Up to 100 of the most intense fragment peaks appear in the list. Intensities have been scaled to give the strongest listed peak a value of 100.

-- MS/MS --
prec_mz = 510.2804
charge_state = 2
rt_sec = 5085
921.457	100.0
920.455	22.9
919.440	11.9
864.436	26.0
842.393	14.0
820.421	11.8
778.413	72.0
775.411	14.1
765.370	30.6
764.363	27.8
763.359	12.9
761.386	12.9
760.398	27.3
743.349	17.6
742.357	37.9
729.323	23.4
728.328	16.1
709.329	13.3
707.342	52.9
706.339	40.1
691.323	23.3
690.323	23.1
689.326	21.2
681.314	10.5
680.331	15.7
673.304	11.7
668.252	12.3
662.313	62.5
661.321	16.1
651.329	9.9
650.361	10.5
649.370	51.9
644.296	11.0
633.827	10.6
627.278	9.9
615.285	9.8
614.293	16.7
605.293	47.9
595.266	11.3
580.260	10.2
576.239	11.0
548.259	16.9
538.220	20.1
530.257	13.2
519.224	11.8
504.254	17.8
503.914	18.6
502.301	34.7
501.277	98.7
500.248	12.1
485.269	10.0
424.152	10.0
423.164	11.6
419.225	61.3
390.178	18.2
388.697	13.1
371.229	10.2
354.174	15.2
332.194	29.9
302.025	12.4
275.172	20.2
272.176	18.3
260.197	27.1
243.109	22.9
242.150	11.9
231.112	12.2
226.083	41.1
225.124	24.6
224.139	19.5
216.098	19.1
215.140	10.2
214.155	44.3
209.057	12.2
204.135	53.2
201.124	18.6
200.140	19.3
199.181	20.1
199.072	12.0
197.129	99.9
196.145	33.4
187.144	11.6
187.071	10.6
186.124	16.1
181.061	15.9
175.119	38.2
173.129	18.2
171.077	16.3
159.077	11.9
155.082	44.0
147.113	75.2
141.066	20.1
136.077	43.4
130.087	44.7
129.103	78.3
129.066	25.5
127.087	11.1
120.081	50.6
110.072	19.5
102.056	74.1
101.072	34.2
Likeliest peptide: QLEFNQIK
Certainty: near certain
Chemical formula: C46H74N12O14; Precursor mass error: +1.5 ppm; Cleavages seen: 5 of 7; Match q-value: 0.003; Precursor neutral mass: 1018.546 Da; Order not fixed by the main ion series: Q1-L2, N5-Q6
Assigned peaks: 101.072: a1; 102.056: immonium E; 120.081: immonium F; 129.103: y1-H2O; 130.087: y1-NH3; 147.113: y1; 214.155: a2; 224.139: b2-H2O; 225.124: b2-NH3; 242.150: b2; 260.197: y2; 371.229: y3-NH3; 390.178: internal FNQ; 485.269: y4-NH3; 500.248: b4-H2O; 501.277: prec-H2O^2; 502.301: y4; 519.224: internal EFNQ; 614.293: b5-H2O; 615.285: b5-NH3; 649.370: y5; 742.357: b6-H2O; 760.398: y6-H2O; 761.386: y6-NH3; 778.413: y6

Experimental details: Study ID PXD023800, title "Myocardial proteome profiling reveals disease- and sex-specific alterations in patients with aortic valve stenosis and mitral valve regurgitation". organism=Homo sapiens. The sample: run type: pooled QC; method: Q Exactive HF-X, label-free data-dependent acquisition, unfractionated. Proteolysis: trypsin. Frag. method: HCD.